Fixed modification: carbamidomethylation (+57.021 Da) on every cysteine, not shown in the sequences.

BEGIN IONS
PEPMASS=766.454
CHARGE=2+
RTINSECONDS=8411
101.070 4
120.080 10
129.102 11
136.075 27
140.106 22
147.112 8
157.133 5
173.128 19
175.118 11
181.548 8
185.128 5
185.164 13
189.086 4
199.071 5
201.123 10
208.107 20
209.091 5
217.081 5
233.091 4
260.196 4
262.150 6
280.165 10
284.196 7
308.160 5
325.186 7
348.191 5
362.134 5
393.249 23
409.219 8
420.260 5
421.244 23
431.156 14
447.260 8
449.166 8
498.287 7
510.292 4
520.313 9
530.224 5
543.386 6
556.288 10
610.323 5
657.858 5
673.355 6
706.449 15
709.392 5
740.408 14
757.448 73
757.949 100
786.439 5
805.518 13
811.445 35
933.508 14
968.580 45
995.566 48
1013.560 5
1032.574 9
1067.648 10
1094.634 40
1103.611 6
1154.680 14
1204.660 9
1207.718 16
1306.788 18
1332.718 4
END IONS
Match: QPVIVK[Propionyl]AK[Propionyl]FFSR
Assignment confidence: 90%
Runners-up: -
Mods: propionylation on K6 and propionylation on K8
Chemical formula: C74H118N18O17
Calculated mass: 1530.8922 Da
Matched intensity: 54%
Bond coverage: 10 of 11
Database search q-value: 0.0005
Protein's organism: Homo sapiens
Order not shown by the fragments: Q1-P2
Fragment annotation: 101.070 [a1]; 120.080 [immonium F]; 175.118 [y1]; 208.107 [b2-H2O]; 209.091 [b2-NH3]; 262.150 [y2]; 284.196 [internal-VK[Propionyl]]; 308.160 [b3-NH3]; 325.186 [b3]; 409.219 [y3]; 420.260 [b4-H2O]; 421.244 [b4-NH3]; 498.287 [y7^2]; 520.313 [b5-NH3]; 556.288 [y4]; 740.408 [y5]; 757.448 [precursor-H2O^2]; 757.949 [precursor-H2O^2 isotope]; 811.445 [y6]; 995.566 [y7]; 1094.634 [y8]; 1207.718 [y9]; 1306.788 [y10]

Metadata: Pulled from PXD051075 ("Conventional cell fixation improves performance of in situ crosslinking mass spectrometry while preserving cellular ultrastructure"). Organisms in this study: Escherichia coli and Homo sapiens. Conditions of this sample: strain: A549; material: cells; treatment: 4% formaldehyde fixation; dose: 1 mM labeling reagent; time: 30 min labeling; medium: Ham's F-12K with 10% FBS. The digestion used trypsin. Instrument: Orbitrap Eclipse; fragmentation: HCD.